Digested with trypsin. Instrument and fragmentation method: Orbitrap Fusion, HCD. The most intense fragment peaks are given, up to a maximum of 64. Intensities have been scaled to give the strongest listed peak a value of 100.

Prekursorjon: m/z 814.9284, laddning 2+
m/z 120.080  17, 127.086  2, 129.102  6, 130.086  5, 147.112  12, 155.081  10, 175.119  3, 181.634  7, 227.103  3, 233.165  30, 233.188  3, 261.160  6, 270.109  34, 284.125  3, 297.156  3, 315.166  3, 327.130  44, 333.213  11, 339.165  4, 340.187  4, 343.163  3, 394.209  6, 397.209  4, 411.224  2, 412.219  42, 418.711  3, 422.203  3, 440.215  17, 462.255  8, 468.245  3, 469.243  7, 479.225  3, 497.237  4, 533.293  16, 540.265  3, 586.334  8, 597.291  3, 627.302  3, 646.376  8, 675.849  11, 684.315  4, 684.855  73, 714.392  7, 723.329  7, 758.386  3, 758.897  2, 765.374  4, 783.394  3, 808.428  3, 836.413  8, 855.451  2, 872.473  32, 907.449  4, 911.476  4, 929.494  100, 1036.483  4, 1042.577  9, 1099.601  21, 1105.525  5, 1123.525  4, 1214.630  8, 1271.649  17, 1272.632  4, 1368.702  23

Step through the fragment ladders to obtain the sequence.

Charge 2+ and m/z 814.9284 put the neutral mass of the precursor at 1627.842 Da.

y ions, from the C-terminus, starting at water plus a proton (19.018):
y1 147.112: +128.094 = K
y3 333.213: +186.101 = a gap that fits S + V (order open)
y4 462.255: +129.042 = E
y5 533.293: +71.038 = A
y6 646.376: +113.083 = L/I
y8 872.473: +226.097 = a gap that fits E + P (order open)
y9 929.494: +57.021 = G
y10 1042.577: +113.083 = L/I
y11 1099.601: +57.024 = G
y12 1214.630: +115.029 = D
y13 1271.649: +57.019 = G
y14 1368.702: +97.053 = P
From the last y ion to the intact peptide (MH+): 260.15 = a gap that fits F + L/I (order open)

From these steps alone: [260.15 Da]PGDGLG[226.097 Da]LAE[186.101 Da]K. Any L could be I.

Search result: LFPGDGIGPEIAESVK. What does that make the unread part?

- LF: calculated 260.152, observed 260.15
- PE: calculated 226.095, observed 226.097
- SV: calculated 186.100, observed 186.101
Calculated mass 1627.846 Da; observed 1627.842 Da.

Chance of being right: 99%
Fragment matches: 147.112 [y1 +K]; 333.213 [y3 +SV]; 462.255 [y4 +E]; 533.293 [y5 +A]; 646.376 [y6 +I]; 872.473 [y8 +PE]; 929.494 [y9 +G]; 1042.577 [y10 +I]; 1099.601 [y11 +G]; 1214.630 [y12 +D]; 1271.649 [y13 +G]; 1368.702 [y14 +P]; 684.855 [y14++]; 758.386 [y15++ +F]; 261.160 [b2 +LF]; 129.102 [y1-H2O]; 130.086 [y1-NH3]; 855.451 [y8-NH3]; 911.476 [y9-H2O]; 675.849 [y14-H2O++]; 233.165 [a2]; 127.086 [internal PG-CO]; 155.081 [internal PG]; 227.103 [internal PE]; 270.109 [internal PGD]; 284.125 [internal GPE]; 327.130 [internal PGDG]; 340.187 [internal PEI]; 343.163 [internal GDGI]; 397.209 [internal IGPE]; 411.224 [internal PEIA]; 440.215 [internal PGDGI]; 497.237 [internal PGDGIG]; 540.265 [internal PEIAE]; 627.302 [internal PEIAES]; 120.080 [F immonium]